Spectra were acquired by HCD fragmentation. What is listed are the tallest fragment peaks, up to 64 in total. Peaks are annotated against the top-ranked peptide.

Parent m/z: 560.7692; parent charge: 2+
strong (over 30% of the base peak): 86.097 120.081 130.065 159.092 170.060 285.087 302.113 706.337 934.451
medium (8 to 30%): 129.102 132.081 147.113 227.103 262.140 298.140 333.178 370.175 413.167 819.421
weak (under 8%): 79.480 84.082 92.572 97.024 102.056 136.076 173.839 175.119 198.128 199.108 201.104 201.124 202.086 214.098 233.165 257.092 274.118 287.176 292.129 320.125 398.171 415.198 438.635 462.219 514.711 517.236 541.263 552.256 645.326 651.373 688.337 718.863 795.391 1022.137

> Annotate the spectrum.
y1 = 147.11; y2 = 262.14; y3 = 333.18; y4 = 462.22; y6 = 706.34; y7 = 819.42; y8 = 934.45; b2 = 302.11; b3 = 415.20; y1-H2O = 129.10; y5-H2O = 541.26; y6-H2O = 688.34; a2 = 274.12; p-NH3^2 = 552.26; int PE-CO = 199.11; int PE = 227.10; int PEA = 298.14; int PEAD = 413.17; immonium K-NH3 = 84.08; immonium L/I = 86.10; immonium E = 102.06; immonium F = 120.08; immonium W = 159.09

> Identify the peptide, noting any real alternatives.
1. WDLFPEADK, probability 99%

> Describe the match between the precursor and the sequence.
m/z (calc) = 560.7691; error = +0.2 ppm.

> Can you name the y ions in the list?
y1, y2, y3, y4, y6, y7 and y8.